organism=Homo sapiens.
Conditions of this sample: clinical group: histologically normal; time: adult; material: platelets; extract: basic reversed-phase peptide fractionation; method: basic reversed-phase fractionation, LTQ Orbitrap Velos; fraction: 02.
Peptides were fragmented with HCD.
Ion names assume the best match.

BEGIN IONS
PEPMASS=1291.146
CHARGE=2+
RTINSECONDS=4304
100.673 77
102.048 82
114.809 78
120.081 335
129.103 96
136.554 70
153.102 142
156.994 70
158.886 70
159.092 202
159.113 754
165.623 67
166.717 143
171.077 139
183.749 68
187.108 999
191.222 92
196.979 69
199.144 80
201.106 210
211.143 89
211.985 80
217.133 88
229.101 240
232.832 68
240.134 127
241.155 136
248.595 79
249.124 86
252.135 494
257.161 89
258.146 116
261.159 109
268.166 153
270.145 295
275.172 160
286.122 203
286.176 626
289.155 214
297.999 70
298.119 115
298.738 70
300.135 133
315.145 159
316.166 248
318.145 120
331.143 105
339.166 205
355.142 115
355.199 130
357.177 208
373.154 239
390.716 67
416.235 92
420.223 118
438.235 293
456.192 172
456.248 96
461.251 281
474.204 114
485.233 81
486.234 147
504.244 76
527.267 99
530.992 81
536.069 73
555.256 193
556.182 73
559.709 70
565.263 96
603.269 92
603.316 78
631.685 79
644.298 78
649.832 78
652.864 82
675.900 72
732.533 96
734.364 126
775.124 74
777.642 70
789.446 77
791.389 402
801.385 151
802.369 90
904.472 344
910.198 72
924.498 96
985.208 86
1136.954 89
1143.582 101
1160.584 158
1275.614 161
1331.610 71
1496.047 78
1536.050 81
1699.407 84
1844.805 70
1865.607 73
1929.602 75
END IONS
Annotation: 275.17 (y2 +QK), 461.25 (y3 +W), 734.36 (y5 +C(cam)L), 791.39 (y6 +G), 904.47 (y7 +L), 1160.58 (y9 +QQ), 1275.61 (y10 +D), 187.11 (b2 +SV), 286.18 (b3 +V), 129.10 (y1-H2O), 257.16 (y2-H2O), 258.15 (y2-NH3), 268.17 (b3-H2O), 355.20 (b4-H2O), 456.25 (b5-H2O), 603.32 (b6-H2O), 159.11 (a2), 286.12 (internal PMG), 331.14 (internal LGC(cam)), 357.18 (internal LDQ), 373.15 (internal PMGS), 474.20 (internal PMGST), 485.23 (internal LDQQ), 120.08 (F immonium), 159.09 (W immonium)
Hits:
1. SVVSTFPMGSTVLDQQLGC(cam)LWQK: 0.90
Mods: carbamidomethylation on C19
Chemical formula: C114H181N29O35S2
Monoisotopic mass: 2580.2716 Da
Intensity explained: 43%
Backbone bonds with an ion: 9 of 22
Taxon: Homo sapiens
Observed mass: 2580.277 Da